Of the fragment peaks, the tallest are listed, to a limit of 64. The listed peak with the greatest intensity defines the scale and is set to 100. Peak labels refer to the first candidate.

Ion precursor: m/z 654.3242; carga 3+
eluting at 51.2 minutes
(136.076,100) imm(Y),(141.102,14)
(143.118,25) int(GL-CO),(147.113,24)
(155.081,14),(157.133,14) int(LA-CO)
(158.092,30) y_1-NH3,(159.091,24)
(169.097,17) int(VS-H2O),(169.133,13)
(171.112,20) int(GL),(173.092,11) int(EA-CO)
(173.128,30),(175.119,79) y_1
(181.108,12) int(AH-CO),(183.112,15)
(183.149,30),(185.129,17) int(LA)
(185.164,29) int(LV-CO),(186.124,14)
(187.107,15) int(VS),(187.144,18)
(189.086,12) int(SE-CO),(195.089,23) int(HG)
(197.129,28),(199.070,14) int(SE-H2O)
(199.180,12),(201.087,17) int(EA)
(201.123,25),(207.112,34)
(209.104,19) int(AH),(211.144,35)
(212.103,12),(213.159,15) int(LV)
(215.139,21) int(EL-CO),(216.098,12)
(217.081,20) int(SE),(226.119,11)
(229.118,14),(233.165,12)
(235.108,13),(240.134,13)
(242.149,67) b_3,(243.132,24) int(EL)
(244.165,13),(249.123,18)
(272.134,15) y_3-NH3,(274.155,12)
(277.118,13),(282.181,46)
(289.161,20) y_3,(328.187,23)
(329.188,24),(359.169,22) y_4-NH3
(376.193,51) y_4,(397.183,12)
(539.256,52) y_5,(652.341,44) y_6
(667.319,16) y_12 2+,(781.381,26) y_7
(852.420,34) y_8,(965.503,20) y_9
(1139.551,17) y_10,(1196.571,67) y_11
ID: AGLVSEAHGC(pam)LAELYSGGR
Certainty: very likely
Elemental formula: C83H133N25O28S
Observed mass: 1959.951 Da
Order not fixed by the main ion series: A1-L3, V4-A7

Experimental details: Digestion protease: trypsin. Spectra were acquired by HCD fragmentation.